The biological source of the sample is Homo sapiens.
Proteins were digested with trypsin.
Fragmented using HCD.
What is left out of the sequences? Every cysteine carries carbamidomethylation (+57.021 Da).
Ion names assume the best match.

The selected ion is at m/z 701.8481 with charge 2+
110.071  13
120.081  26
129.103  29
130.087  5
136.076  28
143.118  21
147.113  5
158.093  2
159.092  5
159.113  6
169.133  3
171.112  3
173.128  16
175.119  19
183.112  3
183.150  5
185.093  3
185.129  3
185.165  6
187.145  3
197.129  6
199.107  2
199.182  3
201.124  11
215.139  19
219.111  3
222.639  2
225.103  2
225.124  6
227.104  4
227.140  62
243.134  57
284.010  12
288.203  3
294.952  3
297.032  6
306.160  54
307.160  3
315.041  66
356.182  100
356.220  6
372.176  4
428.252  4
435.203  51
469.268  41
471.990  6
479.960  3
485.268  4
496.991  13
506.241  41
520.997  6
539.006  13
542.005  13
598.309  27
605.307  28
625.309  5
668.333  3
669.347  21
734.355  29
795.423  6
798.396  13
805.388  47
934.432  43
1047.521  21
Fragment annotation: b3 at 356.182; b2 at 227.140; internal LE at 243.134; y2 at 306.160; y3 at 435.203; y7 at 805.388; y8 at 934.432; b4 at 469.268; y4 at 506.241; y6 at 734.355; y5 at 605.307; b5 at 598.309; internal VA-CO at 143.118; b6 at 669.347; y9 at 1047.521; internal LE-CO at 215.139; y1 at 175.119; b7 at 798.396; internal LEL at 356.220; internal LE-H2O at 225.124; internal ELE at 372.176; internal VA at 171.112; y1-NH3 at 158.093
Top candidate: (ac)-ALELEAEVAEMR
ID confidence: firm
Mods: acetylation on the N-terminus | Calculated mass: 1401.6810 Da | Matched intensity: 66% | Measured neutral mass: 1401.682 Da